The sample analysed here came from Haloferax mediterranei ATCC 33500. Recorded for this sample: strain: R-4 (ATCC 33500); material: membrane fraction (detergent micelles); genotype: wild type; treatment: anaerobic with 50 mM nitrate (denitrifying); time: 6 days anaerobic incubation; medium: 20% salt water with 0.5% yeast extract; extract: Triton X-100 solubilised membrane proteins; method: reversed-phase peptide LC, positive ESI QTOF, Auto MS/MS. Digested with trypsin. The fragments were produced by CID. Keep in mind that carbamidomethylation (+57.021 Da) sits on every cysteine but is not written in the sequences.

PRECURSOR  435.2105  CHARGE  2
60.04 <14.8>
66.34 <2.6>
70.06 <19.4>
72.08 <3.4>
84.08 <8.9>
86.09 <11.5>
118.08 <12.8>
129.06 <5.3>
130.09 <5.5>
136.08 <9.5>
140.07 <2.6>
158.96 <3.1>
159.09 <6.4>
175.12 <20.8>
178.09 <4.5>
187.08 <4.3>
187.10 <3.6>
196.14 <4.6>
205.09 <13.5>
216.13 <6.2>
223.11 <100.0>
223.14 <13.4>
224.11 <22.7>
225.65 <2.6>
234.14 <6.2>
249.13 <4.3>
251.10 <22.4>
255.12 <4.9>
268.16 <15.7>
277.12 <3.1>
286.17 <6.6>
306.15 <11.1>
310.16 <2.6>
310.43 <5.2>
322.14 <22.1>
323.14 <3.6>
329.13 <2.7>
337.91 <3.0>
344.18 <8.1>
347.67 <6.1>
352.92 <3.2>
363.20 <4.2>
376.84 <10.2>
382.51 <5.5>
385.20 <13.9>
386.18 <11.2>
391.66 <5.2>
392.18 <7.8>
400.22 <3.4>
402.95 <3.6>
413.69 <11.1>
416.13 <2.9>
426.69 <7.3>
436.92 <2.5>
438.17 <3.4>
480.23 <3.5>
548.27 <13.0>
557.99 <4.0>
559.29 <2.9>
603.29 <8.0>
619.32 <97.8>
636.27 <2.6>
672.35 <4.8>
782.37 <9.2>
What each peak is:
- y2 +SK, 234.14
- y4 +WQ, 548.27
- y5 +A, 619.32
- y5++, 310.16
- y6 +Y, 782.37
- b2 +SY, 251.10
- b3 +A, 322.14
- b5 +WQ, 636.27
- y1-NH3, 130.09
- y2-H2O, 216.13
- a1, 60.04
- a2, 223.11
- prec-NH3++, 426.69
- internal-AWQ, 386.18
- imm. K-NH3, 84.08
- imm. Y, 136.08
- imm. W, 159.09
Call: SYAWQSK
Estimated probability: 85%
Calculated monoisotopic mass: 868.4079 Da
Error: -1.7 ppm
Explained intensity: 52%
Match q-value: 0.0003
From protein: Large ribosomal subunit protein eL37 (rpl37E, I3R849)
Location: 48-54
Species: Haloferax mediterranei
Observed mass: 868.406 Da
Residues whose order the peaks leave open: W4-Q5, S6-K7